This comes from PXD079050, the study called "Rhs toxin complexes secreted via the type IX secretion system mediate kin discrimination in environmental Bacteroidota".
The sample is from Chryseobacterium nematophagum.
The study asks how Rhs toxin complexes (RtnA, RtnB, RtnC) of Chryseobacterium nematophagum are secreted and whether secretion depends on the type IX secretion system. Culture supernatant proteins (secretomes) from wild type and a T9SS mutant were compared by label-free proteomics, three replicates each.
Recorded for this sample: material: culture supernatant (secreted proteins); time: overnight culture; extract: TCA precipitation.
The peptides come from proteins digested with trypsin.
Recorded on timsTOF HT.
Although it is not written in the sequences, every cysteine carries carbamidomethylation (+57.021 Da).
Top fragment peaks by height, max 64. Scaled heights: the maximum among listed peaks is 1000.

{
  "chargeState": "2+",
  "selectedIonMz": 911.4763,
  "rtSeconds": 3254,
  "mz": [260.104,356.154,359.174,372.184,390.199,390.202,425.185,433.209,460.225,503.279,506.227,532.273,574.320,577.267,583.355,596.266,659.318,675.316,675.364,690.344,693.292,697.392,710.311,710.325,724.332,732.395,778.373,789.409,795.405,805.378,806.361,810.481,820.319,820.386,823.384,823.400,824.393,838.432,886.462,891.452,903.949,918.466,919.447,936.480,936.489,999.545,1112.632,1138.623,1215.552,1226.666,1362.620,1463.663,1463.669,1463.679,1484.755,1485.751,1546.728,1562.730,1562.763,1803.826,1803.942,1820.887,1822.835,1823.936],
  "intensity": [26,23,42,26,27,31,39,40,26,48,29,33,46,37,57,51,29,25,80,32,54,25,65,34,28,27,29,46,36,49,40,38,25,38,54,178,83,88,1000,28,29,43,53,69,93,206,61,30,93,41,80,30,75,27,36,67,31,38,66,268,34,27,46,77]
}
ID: FVADYNLIPGSLELDR - high
PTMs: none; Molecular formula: C83H128N20O26; Calculated mass: 1820.9309 Da; Precursor error: +3.9 ppm; Explained intensity: 49%; Backbone bonds with an ion: 8 of 15; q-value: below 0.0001; Source protein: NifU family protein (D1631_16100, A0A3M7L5M2); Organism: Chryseobacterium nematophagum; Measured neutral mass: 1820.938 Da; Order taken from the database: F1-D4, S11-L12, E13-R16
Peak identities: 532.273 is y4, 732.395 is y6, 789.409 is y7, 886.462 is y8, 999.545 is y9, 1112.632 is y10, 1226.666 is y11, 433.209 is b4, 596.266 is b5, 710.311 is b6, 823.400 is b7, 936.480 is b8, 693.292 is b6-17, 805.378 is b7-18, 806.361 is b7-17, 918.466 is b8-18, 919.447 is b8-17, 795.405 is a7, 506.227 is internal-DYNL
Probable co-eluting peptide: QMVTFDDFYTAIENK, charge 2, m/z 911.43; its peaks: 260.104 is b2, 359.174 is b3, 390.199 is y3, 460.225 is b4, 503.279 is y4, 574.320 is y5, 675.364 is y6, 838.432 is y7, 1215.552 is y10, 1362.620 is y11, 1463.669 is y12, 1562.730 is y13